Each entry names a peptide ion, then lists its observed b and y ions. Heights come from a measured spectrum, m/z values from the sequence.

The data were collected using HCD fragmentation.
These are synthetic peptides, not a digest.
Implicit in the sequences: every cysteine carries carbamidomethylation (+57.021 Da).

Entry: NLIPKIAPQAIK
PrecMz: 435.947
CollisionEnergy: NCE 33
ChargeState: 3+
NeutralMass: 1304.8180
mass: [147.11, 228.13, 260.20, 278.68, 331.23, 341.22, 434.78, 483.31, 539.85, 556.35, 627.38, 740.47, 868.56, 965.61]
intensity: [83, 43, 20, 16, 20, 26, 24, 96, 12, 95, 71, 100, 30, 9]
annotation: ["y1", "b2", "y2", "y5^2", "y3", "b3", "y8^2", "y9^2", "y10^2", "y5", "y6", "y7", "y8", "y9"]

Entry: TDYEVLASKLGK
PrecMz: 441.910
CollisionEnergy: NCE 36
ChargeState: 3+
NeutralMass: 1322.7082
mass: [147.11, 204.13, 217.08, 266.68, 302.19, 317.22, 358.74, 380.15, 445.31, 509.19, 532.35, 603.38, 716.47, 815.53, 944.58]
intensity: [16, 38, 47, 3, 3, 58, 9, 19, 21, 19, 59, 100, 79, 32, 9]
annotation: ["y1", "y2", "b2", "y5^2", "y6^2", "y3", "y7^2", "b3", "y4", "b4", "y5", "y6", "y7", "y8", "y9"]

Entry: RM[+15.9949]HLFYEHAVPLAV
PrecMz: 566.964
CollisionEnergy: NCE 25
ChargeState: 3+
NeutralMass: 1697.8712
mass: [118.09, 189.12, 277.65, 302.21, 351.18, 399.26, 441.20, 497.23, 554.29, 565.76, 601.28, 650.82, 699.34, 701.36, 755.88, 791.40, 864.42, 993.46, 1130.52, 1201.56, 1300.63]
intensity: [24, 21, 1, 1, 1, 7, 1, 1, 1, 10, 33, 100, 8, 1, 50, 32, 1, 1, 1, 1, 2]
annotation: ["y1", "y2", "b4^2", "y3", "b5^2", "y4", "b3", "b7^2", "b4", "b8^2", "b9^2", "b10^2", "b11^2", "b5", "b12^2", "b13^2", "b6", "b7", "b8", "b9", "b10"]

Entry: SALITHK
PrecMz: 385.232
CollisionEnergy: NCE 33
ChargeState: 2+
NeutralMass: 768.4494
mass: [147.11, 159.08, 272.16, 284.17, 306.20, 341.72, 385.22, 498.30, 611.39, 682.42]
intensity: [16, 70, 20, 80, 16, 7, 100, 82, 73, 8]
annotation: ["y1", "b2", "b3", "y2", "y5^2", "y6^2", "y3", "y4", "y5", "y6"]

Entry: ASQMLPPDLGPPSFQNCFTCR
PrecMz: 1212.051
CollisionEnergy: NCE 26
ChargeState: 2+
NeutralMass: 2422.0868
mass: [175.12, 287.14, 418.18, 531.26, 628.31, 946.92, 953.48, 1003.47, 1010.50, 1413.60, 1470.63, 1892.84]
intensity: [1, 5, 9, 16, 1, 100, 7, 5, 5, 4, 4, 3]
annotation: ["y1", "b3", "b4", "b5", "b6", "y16^2", "b9", "y17^2", "b10", "y11", "y12", "y16"]

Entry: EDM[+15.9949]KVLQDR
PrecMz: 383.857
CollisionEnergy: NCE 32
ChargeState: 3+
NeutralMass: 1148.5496
mass: [175.12, 209.61, 266.15, 290.15, 379.73, 392.11, 418.20, 453.25, 531.29, 619.28, 630.36, 758.45]
intensity: [64, 1, 3, 39, 5, 2, 100, 3, 65, 2, 24, 7]
annotation: ["y1", "y3^2", "y4^2", "y2", "y6^2", "b3", "y3", "y7^2", "y4", "b5", "y5", "y6"]

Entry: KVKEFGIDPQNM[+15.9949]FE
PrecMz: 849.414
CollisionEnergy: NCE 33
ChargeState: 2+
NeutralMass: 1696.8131
mass: [148.06, 228.17, 295.13, 356.27, 442.16, 459.26, 485.31, 507.78, 556.21, 571.81, 628.84, 632.38, 689.40, 702.35, 775.89, 781.32, 802.48, 896.35, 917.51, 1014.56, 1066.45, 1142.62, 1213.52, 1256.66, 1403.70, 1470.66]
intensity: [8, 14, 25, 14, 14, 3, 9, 1, 14, 7, 21, 16, 7, 18, 5, 52, 37, 8, 100, 3, 2, 19, 1, 9, 2, 3]
annotation: ["y1", "b2", "y2", "b3", "y3", "b8^2", "b4", "b9^2", "y4", "b10^2", "b11^2", "b5", "b6", "b12^2", "b13^2", "y6", "b7", "y7", "b8", "b9", "y9", "b10", "y10", "b11", "b12", "y12"]

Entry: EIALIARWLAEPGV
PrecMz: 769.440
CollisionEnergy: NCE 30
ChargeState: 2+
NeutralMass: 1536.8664
mass: [118.09, 175.11, 243.13, 272.16, 314.17, 401.20, 427.26, 472.24, 477.28, 540.34, 569.34, 633.86, 767.48, 927.50, 953.56, 998.54, 1066.64, 1111.63, 1137.68, 1224.71, 1266.72, 1295.75]
intensity: [1, 8, 5, 100, 9, 3, 5, 1, 1, 1, 1, 1, 4, 3, 3, 9, 10, 7, 13, 3, 57, 4]
annotation: ["y1", "y2", "b2", "y3", "b3", "y4", "b4", "y5", "b8^2", "b5", "b10^2", "b11^2", "b7", "y8", "b8", "y9", "b9", "y10", "b10", "y11", "b11", "y12"]

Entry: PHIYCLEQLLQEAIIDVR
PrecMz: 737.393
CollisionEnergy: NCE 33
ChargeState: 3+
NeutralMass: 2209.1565
mass: [175.12, 235.12, 274.19, 389.21, 457.22, 502.30, 521.24, 577.79, 615.38, 671.30, 686.42, 784.38, 815.46, 913.42, 943.52, 1041.48, 1056.60, 1154.57]
intensity: [100, 11, 54, 6, 4, 16, 19, 4, 14, 10, 24, 6, 37, 13, 30, 22, 12, 12]
annotation: ["y1", "b2", "y2", "y3", "b7^2", "y4", "b8^2", "b9^2", "y5", "b5", "y6", "b6", "y7", "b7", "y8", "b8", "y9", "b9"]

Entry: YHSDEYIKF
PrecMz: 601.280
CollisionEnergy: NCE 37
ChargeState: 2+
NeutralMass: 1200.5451
mass: [166.09, 294.18, 301.13, 388.16, 503.19, 632.23, 795.29]
intensity: [19, 41, 100, 12, 11, 59, 32]
annotation: ["y1", "y2", "b2", "b3", "b4", "b5", "b6"]

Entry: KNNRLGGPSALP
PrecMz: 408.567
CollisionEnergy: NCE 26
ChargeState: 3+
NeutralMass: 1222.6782
mass: [116.07, 229.15, 370.71, 419.24, 462.75, 484.28, 498.27, 513.29, 554.81, 626.37, 740.42, 924.50, 995.54]
intensity: [96, 3, 1, 2, 12, 24, 100, 4, 41, 3, 2, 1, 13]
annotation: ["y1", "y2", "b7^2", "b8^2", "b9^2", "y5", "b10^2", "b4", "b11^2", "b5", "b7", "b9", "b10"]

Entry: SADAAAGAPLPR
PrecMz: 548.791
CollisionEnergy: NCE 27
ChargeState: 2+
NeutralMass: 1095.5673
mass: [159.08, 175.12, 272.17, 274.10, 341.21, 345.14, 376.72, 385.26, 412.24, 416.18, 469.76, 482.31, 487.21, 505.27, 544.24, 553.35, 610.37, 615.27, 681.40, 712.33, 752.44, 823.48, 825.41, 938.51]
intensity: [17, 1, 9, 37, 1, 23, 1, 1, 1, 22, 1, 49, 10, 1, 5, 15, 100, 6, 92, 1, 49, 14, 1, 14]
annotation: ["b2", "y1", "y2", "b3", "y7^2", "b4", "y8^2", "y3", "y9^2", "b5", "y10^2", "y4", "b6", "y11^2", "b7", "y5", "y6", "b8", "y7", "b9", "y8", "y9", "b10", "y10"]